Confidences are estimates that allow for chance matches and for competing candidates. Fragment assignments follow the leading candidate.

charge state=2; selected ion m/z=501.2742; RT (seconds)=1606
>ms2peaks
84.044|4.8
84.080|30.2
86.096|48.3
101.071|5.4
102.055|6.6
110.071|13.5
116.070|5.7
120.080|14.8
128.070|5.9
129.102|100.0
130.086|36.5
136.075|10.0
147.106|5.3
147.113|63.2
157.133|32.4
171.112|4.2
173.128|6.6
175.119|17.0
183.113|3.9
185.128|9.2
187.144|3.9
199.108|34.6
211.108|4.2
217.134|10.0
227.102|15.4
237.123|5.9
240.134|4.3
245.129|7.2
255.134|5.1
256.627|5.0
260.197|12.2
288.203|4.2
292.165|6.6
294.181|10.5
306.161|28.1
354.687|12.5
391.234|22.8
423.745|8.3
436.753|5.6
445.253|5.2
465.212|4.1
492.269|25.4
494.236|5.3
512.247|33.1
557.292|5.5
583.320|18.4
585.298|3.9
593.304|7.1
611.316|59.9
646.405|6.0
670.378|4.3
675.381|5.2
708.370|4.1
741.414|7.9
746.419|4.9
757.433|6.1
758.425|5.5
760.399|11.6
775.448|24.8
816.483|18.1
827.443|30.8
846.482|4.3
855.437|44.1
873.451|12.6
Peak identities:
129.10 → y1-H2O
147.11 → y1
611.32 → b5
855.44 → b7
130.09 → y1-NH3
199.11 → a2
512.25 → b4
827.44 → a7
84.08 → imm K-NH3
306.16 → b5²⁺
492.27 → parent-H2O²⁺
775.45 → y6
391.23 → y3
583.32 → a5
227.10 → b2
120.08 → imm F
354.69 → b6²⁺
294.18 → y2
217.13 → internal-PF-CO
423.75 → y7²⁺
245.13 → internal-PF
593.30 → b5-H2O
102.06 → imm E
757.43 → y6-H2O
646.41 → y5
128.07 → a1
758.43 → y6-NH3
494.24 → b4-H2O
256.63 → b4²⁺
84.04 → imm E-H2O
846.48 → y7
708.37 → b6
Call: [Delta:H(2)C(2)]-EAERVPFK
How sure: 90%
PTMs: an acetaldehyde adduct on the N-terminus; Monoisotopic mass: 1000.5342 Da; Mass error: -0.3 ppm; Matched intensity: 70%; Bonds covered: 7 of 7; Protein match: Chaperone protein DnaK (dnaK, A0A2G8I9B2); Protein positions: 83-90; Order not shown by the fragments: none

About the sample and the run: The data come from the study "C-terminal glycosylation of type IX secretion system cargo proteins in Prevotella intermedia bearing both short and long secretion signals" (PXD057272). The origin of the sample is Prevotella intermedia ATCC 25611 = DSM 20706. Recorded for this sample: strain: ATCC 25611; medium: brain-heart infusion and tryptic soy broth with hemin, vitamin K and cysteine; time: 24 h growth. Proteins were subjected to digestion with trypsin. Spectra were acquired on Orbitrap Fusion Lumos.